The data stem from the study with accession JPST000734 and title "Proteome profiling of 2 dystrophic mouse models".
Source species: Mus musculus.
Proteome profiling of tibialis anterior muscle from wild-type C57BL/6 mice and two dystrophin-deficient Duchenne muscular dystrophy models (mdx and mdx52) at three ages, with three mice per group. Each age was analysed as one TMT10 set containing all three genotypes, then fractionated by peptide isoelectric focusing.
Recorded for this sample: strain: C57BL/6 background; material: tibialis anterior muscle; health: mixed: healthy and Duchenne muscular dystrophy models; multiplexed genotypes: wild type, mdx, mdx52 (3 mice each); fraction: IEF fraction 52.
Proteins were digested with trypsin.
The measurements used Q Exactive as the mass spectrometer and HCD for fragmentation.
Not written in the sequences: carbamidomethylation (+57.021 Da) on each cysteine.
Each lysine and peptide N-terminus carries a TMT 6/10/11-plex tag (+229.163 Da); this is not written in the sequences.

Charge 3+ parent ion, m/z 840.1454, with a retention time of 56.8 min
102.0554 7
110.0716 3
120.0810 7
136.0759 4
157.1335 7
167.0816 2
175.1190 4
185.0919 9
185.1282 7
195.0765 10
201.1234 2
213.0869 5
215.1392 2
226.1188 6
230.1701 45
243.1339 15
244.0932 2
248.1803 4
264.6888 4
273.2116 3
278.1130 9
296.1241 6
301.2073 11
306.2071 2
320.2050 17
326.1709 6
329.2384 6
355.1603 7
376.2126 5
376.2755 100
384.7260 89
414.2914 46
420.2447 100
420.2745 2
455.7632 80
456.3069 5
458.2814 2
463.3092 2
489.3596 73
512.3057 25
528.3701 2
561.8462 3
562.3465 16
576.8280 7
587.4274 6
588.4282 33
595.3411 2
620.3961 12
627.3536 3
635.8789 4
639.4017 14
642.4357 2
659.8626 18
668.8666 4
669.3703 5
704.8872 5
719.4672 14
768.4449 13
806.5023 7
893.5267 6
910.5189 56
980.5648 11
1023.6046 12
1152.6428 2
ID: ALPQEAAIETTAISSSMVIK
Confidence: 0.99
Modifications: only the fixed ones; Mass error: +0.6 ppm; Cleavages seen: 14 of 19; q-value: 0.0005; Neutral mass: 2517.414 Da; Order not fixed by the main ion series: P3-Q4, T10-I13
Ion assignments:
| m/z | ion |
|---|---|
| 376.2755 | y1 |
| 489.3596 | y2 |
| 588.4282 | y3 |
| 719.4672 | y4 |
| 806.5023 | y5 |
| 893.5267 | y6 |
| 980.5648 | y7 |
| 301.2073 | b1 |
| 414.2914 | b2 |
| 639.4017 | b4 |
| 768.4449 | b5 |
| 910.5189 | b7 |
| 1023.6046 | b8 |
| 1152.6428 | b9 |
| 273.2116 | a1 |
| 355.1603 | int PQE |
| 102.0554 | immonium E |
| 230.1701 | intact tag |